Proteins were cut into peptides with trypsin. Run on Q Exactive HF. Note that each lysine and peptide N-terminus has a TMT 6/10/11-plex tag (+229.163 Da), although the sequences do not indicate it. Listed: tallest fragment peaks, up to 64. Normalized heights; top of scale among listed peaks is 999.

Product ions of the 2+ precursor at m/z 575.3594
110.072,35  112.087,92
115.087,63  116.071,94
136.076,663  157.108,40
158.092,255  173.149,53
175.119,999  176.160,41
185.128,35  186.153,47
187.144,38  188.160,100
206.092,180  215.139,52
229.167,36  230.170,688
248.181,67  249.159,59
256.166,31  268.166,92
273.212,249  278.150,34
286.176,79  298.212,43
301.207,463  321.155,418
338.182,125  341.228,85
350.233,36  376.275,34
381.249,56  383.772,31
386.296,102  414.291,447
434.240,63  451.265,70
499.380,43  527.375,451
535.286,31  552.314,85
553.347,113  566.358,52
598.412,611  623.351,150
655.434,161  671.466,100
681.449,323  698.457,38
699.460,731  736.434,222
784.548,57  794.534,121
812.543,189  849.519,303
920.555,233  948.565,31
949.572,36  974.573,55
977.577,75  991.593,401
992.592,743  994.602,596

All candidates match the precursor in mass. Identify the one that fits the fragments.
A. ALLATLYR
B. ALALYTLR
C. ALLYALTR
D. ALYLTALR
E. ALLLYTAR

A, which is ALLATLYR. In terms of matched b and y ions, the counts are 13 for A, 7 for B, 7 for C, 5 for D and 7 for E.

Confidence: 99%
Fragment matches:
- 175.119: y1
- 699.460: b5
- 230.170: whole tag
- 136.076: Y immonium
- 598.412: b4
- 301.207: b1
- 527.375: b3
- 414.291: b2
- 321.155: y2-NH3
- 681.449: b5-H2O
- 849.519: y7
- 158.092: y1-NH3
- 273.212: a1
- 736.434: y6
- 812.543: b6
- 623.351: y5
- 338.182: y2
- 794.534: b6-H2O
- 386.296: a2
- 671.466: a5
- 268.166: int LAT-H2O
- 112.087: R-NH3 immonium
- 552.314: y4
- 286.176: int LAT
- 451.265: y3
- 434.240: y3-NH3
- 784.548: a6
- 215.139: int TL
- 566.358: precursor-H2O^2
- 499.380: a3
- 298.212: int LLA
- 157.108: y1-H2O
- 187.144: int TL-CO
- 185.128: int LA
- 535.286: y4-NH3